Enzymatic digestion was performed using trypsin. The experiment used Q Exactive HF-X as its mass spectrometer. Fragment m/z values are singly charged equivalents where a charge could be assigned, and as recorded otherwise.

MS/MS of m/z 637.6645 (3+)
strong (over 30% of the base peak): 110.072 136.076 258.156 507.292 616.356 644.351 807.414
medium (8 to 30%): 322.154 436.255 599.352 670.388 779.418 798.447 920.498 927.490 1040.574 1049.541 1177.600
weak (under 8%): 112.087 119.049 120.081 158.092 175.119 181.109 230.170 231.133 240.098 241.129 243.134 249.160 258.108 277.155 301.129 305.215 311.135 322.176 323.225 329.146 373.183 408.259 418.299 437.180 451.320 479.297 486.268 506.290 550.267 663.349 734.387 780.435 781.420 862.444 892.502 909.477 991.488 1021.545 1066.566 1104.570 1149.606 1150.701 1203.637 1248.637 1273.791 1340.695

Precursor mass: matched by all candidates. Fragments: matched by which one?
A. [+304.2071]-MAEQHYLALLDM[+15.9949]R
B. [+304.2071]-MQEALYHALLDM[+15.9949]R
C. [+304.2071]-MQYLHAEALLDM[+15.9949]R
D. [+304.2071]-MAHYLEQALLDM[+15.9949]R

[+304.2071]-MAHYLEQALLDM[+15.9949]R (D).

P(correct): 99%
Interpreted peaks: y1 = 175.119, y2 = 322.154, y3 = 437.180, y4 = 550.267, y5 = 663.349, y6 = 734.387, y7 = 862.444, y8 = 991.488, y9 = 1104.570, b1 = 436.255, b2 = 507.292, b3 = 644.351, b4 = 807.414, b5 = 920.498, b6 = 1049.541, b7 = 1177.600, b8 = 1248.637, y1-NH3 = 158.092, y2-CH4SO = 258.156, y3-CH4SO = 373.183, y4-CH4SO = 486.268, y5-CH4SO = 599.352, y6-CH4SO = 670.388, y7-CH4SO = 798.447, y8-CH4SO = 927.490, y9-CH4SO = 1040.574, y10-CH4SO = 1203.637, y11-CH4SO = 1340.695, a1 = 408.259, a2 = 479.297, a3 = 616.356, a4 = 779.418, a5 = 892.502, a6 = 1021.545, a7 = 1149.606, int EQ-H2O = 240.098, int LE = 243.134, int YL-CO = 249.160, int EQ = 258.108, int YL = 277.155, int HY = 301.129, int EQA-H2O = 311.135, int EQA = 329.146, H immonium = 110.072, R-NH3 immonium = 112.087, Y immonium = 136.076, whole tag = 305.215